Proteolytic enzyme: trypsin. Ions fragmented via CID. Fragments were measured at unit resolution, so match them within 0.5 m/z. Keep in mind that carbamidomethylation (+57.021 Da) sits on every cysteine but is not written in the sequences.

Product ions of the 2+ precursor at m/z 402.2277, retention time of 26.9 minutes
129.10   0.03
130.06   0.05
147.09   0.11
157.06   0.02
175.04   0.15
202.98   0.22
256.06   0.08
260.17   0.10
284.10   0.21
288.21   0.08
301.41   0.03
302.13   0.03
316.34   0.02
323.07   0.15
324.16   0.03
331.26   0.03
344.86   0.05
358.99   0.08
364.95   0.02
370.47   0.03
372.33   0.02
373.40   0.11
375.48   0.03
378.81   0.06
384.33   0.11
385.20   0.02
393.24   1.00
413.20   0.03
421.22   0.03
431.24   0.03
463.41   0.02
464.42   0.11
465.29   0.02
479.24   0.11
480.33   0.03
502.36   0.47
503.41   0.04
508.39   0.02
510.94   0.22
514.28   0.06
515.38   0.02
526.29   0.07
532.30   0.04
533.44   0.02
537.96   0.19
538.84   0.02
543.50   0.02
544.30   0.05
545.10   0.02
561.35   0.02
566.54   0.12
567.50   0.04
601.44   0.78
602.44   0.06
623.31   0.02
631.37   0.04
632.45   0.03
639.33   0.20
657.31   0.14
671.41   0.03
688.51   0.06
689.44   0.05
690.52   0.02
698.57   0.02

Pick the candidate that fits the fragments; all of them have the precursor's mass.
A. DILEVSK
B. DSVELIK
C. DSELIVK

It is B, DSVELIK. Series b and y, matched ions: 5 for A, 13 for B and 8 for C.

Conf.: 99%
Interpreted peaks:
129.10 y1-H2O
130.06 y1-NH3
147.09 y1
175.04 a2
202.98 b2
260.17 y2
284.10 b3-H2O
302.13 b3
373.40 y3
393.24 prec-H2O++
413.20 b4-H2O
431.24 b4
502.36 y4
503.41 y4 isotope
526.29 b5-H2O
544.30 b5
601.44 y5
602.44 y5 isotope
639.33 b6-H2O
657.31 b6
671.41 y6-NH3
688.51 y6